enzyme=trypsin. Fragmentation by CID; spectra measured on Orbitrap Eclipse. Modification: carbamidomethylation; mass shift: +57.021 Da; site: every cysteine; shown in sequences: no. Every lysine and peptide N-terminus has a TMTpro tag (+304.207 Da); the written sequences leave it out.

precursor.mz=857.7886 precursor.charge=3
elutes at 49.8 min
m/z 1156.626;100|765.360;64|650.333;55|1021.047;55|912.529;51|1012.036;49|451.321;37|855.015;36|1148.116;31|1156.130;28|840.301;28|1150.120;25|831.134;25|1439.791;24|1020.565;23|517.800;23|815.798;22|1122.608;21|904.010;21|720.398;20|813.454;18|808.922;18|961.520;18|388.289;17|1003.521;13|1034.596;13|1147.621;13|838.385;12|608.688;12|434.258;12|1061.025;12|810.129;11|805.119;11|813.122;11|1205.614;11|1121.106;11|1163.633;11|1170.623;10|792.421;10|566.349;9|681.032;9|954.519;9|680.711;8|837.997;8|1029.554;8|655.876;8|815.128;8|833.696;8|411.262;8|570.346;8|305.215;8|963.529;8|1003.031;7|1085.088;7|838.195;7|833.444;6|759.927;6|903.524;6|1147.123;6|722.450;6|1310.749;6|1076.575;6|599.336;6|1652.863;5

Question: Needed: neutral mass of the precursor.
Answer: From (m/z − 1.00728) × 3 we get 2570.344 Da.

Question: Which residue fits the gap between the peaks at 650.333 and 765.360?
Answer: A gap of 115.027 fits aspartate (D), residue mass 115.027.

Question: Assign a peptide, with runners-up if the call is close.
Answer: ETDDKIESGS[Phospho]VRDK (high, 95%)

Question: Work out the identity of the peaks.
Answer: 305.215 is tag ion, 411.262 is y4++, 434.258 is b1, 451.321 is y1, 517.800 is y7-H3PO4++, 566.349 is y2, 599.336 is b5++, 650.333 is b3, 655.876 is b6++, 720.398 is b7++, 722.450 is y3, 765.360 is b4, 792.421 is b9++, 855.015 is y10-H3PO4++, 904.010 is y10++, 912.529 is y11-H3PO4++, 954.519 is b12-H3PO4++, 961.520 is y11++, 1012.036 is b13-H3PO4++, 1020.565 is y13-H3PO4++, 1034.596 is y7-H3PO4, 1061.025 is b13++, 1163.633 is y8-H3PO4, 1310.749 is b6, 1439.791 is b7, 1652.863 is b10-H3PO4

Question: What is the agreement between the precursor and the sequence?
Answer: The mass error is +1.1 ppm, as the calculated m/z is 857.7876.

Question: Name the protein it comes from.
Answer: Uncharacterized protein (PF3D7_1237900, Q8I544), residues 1139 to 1152.

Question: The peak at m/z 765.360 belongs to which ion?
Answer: The ion at m/z 765.360 is b4, corresponding to the first 4 residues (ETDD), charge 1+.